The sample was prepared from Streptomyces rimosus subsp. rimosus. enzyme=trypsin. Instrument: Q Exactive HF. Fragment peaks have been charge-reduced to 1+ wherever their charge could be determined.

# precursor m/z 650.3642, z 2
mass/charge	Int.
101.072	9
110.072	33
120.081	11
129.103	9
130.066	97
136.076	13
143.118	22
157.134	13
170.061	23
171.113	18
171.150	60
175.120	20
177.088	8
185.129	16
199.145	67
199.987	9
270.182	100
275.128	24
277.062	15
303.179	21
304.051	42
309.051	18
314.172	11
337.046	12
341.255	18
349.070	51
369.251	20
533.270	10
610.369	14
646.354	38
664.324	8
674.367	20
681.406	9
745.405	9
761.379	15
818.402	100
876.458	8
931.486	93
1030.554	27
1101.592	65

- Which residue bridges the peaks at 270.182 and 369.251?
  With a residue mass of 99.068, valine (V) matches the gap of 99.069.

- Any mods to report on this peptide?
  No, none to report.

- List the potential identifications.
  {"VVAVIGDLTEQR": "confident"}

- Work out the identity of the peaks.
  - 175.120: y1
- 303.179: y2
- 533.270: y4
- 646.354: y5
- 761.379: y6
- 818.402: y7
- 931.486: y8
- 1030.554: y9
- 1101.592: y10
- 199.145: b2
- 270.182: b3
- 369.251: b4
- 171.150: a2
- 341.255: a4
- 143.118: int VA-CO
- 171.113: int VA
- 101.072: imm(Q)